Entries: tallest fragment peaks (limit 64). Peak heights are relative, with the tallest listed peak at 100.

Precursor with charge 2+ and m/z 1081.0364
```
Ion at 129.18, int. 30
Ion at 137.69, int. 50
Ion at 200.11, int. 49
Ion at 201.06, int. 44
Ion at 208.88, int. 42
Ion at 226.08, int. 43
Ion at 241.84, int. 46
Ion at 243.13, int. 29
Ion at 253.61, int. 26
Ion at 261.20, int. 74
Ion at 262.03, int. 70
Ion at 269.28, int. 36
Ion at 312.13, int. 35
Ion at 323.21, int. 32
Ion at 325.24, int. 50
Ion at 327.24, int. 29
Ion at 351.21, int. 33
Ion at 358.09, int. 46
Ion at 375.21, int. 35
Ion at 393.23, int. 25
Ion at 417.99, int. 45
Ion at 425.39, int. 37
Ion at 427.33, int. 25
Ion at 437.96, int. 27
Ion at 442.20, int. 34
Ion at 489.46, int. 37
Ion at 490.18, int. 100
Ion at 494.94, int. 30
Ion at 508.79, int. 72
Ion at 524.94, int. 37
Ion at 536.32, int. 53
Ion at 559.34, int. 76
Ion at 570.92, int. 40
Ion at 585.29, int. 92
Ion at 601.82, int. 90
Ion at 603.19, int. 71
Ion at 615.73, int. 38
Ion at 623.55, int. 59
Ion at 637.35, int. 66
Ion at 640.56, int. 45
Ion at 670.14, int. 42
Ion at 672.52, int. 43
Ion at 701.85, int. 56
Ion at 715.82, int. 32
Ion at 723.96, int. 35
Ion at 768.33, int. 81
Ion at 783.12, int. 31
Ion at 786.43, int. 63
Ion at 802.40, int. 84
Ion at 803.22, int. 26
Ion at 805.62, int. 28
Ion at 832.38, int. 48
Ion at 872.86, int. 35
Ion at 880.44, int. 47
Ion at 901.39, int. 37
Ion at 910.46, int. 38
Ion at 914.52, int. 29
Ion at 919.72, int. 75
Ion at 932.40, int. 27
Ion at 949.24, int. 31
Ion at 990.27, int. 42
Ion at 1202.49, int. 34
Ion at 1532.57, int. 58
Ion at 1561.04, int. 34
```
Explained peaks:
* 261.20 = y2
* 375.21 = y3
* 802.40 = y7
* 417.99 = b3
* 129.18 = y1-18
* 243.13 = y2-18
* 914.52 = y8-17
* 901.39 = b8-17
* 585.29 = b5-17 or y5-17
* 803.22 = y7+i
Candidates, best first:
- TC[Carbamidomethyl]RPSTQSAQIESLLNNNK: 0.99
Mods: carbamidomethylation on C2; Chemical formula: C87H149N29O33S; Mass error: -0.5 ppm; Matched intensity: 16%; Bond coverage: 4 of 18; Stretches of unproven order: T1-R3, P4-E12, S13-N16, N18-K19

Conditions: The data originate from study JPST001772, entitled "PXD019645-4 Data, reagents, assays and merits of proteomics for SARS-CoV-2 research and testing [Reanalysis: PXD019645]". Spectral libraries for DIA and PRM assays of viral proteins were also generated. Peptides were generated by digestion with trypsin. Tandem mass spectra were obtained on Orbitrap Fusion Lumos. The fragment scans are low resolution (about ±0.5 m/z).